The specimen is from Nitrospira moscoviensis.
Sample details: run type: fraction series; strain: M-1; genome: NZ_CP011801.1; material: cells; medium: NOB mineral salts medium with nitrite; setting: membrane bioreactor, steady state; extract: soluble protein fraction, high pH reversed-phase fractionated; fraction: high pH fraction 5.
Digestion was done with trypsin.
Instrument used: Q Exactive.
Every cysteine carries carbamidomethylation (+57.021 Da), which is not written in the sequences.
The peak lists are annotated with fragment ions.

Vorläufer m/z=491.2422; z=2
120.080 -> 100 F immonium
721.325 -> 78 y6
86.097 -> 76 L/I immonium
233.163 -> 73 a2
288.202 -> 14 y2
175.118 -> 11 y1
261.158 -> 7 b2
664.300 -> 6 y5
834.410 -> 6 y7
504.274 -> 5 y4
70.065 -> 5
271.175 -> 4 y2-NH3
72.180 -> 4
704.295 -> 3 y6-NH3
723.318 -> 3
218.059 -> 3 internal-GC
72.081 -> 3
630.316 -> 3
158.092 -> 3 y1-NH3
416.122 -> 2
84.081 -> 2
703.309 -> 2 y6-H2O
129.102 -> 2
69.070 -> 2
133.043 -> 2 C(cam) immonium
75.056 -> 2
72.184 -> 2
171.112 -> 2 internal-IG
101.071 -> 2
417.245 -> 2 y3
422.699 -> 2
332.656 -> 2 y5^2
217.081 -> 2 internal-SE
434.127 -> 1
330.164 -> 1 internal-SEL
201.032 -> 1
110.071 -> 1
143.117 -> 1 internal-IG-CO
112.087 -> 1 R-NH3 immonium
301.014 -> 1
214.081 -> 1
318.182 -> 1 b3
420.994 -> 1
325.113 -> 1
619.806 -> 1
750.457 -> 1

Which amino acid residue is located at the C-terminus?
R, that is, arginine.

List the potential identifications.
FIGCSELR - 99%

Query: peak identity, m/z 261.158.
m/z 261.158: b2, the first 2 residues (FI), charge 1+.